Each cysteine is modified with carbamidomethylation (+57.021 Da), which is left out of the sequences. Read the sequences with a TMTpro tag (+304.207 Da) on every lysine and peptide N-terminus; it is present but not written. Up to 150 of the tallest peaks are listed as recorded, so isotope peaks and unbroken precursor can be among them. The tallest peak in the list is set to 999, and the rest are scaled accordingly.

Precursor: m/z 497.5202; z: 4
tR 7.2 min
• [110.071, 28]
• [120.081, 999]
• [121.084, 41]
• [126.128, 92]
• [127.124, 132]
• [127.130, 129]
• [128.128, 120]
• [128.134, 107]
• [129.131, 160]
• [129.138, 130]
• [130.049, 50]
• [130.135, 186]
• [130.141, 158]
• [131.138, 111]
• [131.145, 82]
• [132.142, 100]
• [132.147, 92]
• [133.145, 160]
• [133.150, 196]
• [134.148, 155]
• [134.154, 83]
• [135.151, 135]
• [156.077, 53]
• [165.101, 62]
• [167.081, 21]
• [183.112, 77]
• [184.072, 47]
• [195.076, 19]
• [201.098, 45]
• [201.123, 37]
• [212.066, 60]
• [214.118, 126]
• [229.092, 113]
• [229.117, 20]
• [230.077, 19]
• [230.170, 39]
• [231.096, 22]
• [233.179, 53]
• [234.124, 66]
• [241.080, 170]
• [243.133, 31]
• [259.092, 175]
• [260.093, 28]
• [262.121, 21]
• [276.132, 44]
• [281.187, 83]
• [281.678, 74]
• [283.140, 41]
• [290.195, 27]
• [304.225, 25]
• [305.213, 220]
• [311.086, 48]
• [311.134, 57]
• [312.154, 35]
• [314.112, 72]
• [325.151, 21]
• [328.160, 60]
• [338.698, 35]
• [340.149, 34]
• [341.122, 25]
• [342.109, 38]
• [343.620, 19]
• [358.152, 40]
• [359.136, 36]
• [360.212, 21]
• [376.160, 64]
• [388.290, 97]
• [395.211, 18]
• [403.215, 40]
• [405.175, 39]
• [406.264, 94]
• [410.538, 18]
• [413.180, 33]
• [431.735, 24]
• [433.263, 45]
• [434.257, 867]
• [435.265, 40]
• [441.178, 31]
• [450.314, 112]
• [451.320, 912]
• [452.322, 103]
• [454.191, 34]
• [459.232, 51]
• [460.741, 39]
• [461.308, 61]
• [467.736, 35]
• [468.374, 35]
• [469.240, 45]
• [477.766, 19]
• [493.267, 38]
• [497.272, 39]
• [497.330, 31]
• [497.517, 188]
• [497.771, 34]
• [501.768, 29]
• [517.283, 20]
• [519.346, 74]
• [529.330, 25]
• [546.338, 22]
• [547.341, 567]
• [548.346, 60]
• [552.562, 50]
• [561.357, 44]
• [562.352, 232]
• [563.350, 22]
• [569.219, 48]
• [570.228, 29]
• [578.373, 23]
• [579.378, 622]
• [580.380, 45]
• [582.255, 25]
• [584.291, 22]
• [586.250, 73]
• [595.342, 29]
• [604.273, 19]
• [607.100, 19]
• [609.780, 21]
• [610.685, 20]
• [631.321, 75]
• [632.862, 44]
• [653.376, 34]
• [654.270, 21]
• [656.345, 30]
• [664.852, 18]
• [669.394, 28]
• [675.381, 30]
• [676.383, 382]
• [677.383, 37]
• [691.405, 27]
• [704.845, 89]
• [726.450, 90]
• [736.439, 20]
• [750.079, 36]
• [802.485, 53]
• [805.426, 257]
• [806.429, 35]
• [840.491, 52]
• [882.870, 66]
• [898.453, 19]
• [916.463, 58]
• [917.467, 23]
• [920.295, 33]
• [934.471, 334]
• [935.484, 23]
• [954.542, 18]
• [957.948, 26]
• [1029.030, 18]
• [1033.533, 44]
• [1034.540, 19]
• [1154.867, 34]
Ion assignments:
m/z 451.32: y1
m/z 579.38: y2
m/z 290.20: y2^2+
m/z 726.45: y3
m/z 840.49: y4
m/z 954.54: y5
m/z 477.77: y5^2+
m/z 656.35: y8^2+
m/z 434.26: b1
m/z 547.34: b2
m/z 676.38: b3
m/z 805.43: b4
m/z 934.47: b5
m/z 1033.53: b6
m/z 562.35: y2-NH3
m/z 281.68: y2-NH3^2+
m/z 529.33: b2-H2O
m/z 916.46: b5-H2O
m/z 406.26: a1
m/z 519.35: a2
m/z 493.27: precursor-NH3^4+
m/z 497.52: precursor^4+
m/z 201.10: internal NN-CO
m/z 201.12: internal EV-CO
m/z 214.12: internal VN
m/z 229.09: internal NN
m/z 229.12: internal EV
m/z 231.10: internal EE-CO
m/z 234.12: internal NF-CO
m/z 241.08: internal EE-H2O
m/z 243.13: internal LE
m/z 259.09: internal EE
m/z 262.12: internal NF
m/z 276.13: internal FQ
m/z 328.16: internal VNN
m/z 376.16: internal NNF
m/z 120.08: F immonium
m/z 305.21: cleaved tag
m/z 126.13: tag reporter
m/z 127.12: tag reporter
m/z 127.13: tag reporter
m/z 128.13: tag reporter
m/z 128.13: tag reporter
m/z 129.13: tag reporter
m/z 129.14: tag reporter
m/z 130.14: tag reporter
m/z 130.14: tag reporter
m/z 131.14: tag reporter
m/z 131.15: tag reporter
m/z 132.14: tag reporter
m/z 132.15: tag reporter
m/z 133.15: tag reporter
m/z 133.15: tag reporter
m/z 134.15: tag reporter
m/z 134.15: tag reporter
m/z 135.15: tag reporter
m/z 121.08: F immonium isotope
m/z 260.09: internal EE isotope
m/z 452.32: y1 isotope
m/z 497.77: precursor^4+ isotope
m/z 548.35: b2 isotope
m/z 580.38: y2 isotope
m/z 677.38: b3 isotope
m/z 806.43: b4 isotope
m/z 917.47: b5-H2O isotope
m/z 1034.54: b6 isotope
Best match: ELEEEVNNFQK
Confidence: 99%
Mods: only the fixed ones; Chemical formula: C75[13C]14H141N17[15N]4O29; Theoretical neutral mass: 1986.0555 Da; Mass error: -1.9 ppm; Intensity explained: 76%; Protein: Septin-11 (SEPTIN11, Q9NVA2); Protein positions: 387-397; Taxon: Homo sapiens

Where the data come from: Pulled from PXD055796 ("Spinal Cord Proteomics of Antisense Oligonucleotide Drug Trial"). Sample from Homo sapiens. The sample: run type: fraction series; material: spinal cord tissue; extract: high-pH reversed-phase peptide fraction; fraction: 49. Proteins were subjected to digestion with trypsin. Fragmentation by HCD; spectra measured on Orbitrap Astral.